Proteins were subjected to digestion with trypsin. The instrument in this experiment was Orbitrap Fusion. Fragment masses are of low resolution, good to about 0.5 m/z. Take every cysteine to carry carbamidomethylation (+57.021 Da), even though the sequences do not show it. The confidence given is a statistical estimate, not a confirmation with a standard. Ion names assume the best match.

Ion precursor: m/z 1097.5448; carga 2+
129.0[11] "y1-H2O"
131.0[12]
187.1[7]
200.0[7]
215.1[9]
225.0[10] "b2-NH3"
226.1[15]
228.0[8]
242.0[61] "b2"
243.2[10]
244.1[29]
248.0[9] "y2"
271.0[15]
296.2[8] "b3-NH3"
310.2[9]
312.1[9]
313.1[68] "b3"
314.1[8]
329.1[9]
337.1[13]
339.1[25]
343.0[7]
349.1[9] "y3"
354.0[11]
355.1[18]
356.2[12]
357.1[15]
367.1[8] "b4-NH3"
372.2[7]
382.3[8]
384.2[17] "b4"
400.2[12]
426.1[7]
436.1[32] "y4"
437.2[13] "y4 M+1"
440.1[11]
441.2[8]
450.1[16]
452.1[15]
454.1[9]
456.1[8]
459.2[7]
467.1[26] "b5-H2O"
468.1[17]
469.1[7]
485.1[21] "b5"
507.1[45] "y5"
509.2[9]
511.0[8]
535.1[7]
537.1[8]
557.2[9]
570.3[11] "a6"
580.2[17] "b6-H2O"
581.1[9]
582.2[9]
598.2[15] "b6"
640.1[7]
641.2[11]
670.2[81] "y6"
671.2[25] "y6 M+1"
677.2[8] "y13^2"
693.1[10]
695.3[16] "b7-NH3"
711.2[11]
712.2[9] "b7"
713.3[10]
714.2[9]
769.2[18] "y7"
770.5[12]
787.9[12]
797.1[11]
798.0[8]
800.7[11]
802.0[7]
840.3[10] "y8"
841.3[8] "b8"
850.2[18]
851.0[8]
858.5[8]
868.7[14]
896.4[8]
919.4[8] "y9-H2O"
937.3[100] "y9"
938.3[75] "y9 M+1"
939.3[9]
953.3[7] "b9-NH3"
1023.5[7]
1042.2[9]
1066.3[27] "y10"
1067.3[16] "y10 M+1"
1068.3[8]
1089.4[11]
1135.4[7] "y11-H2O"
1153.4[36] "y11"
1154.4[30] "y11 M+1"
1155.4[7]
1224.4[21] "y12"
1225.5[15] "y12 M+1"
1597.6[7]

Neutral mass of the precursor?
2193.075 Da, where the mass equals 2 times (m/z − 1.00728).

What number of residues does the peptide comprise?
The peptide is 21 residues long.

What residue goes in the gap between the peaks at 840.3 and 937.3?
The distance between the peaks is 97.0, which fits the residue mass of proline (P), 97.1.

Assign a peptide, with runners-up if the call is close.
1. LQAATLNEEASEPAVYASTTK 99%

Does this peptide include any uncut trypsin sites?
Zero.

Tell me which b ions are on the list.
b2, b3, b4, b5, b6, b7 and b8.

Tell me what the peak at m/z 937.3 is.
The identity of the m/z 937.3 peak is y9: the last 9 residues (PAVYASTTK), charge 1+.

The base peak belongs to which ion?
The peak at m/z 937.3 belongs to y9, i.e. the last 9 residues (PAVYASTTK), charge 1+.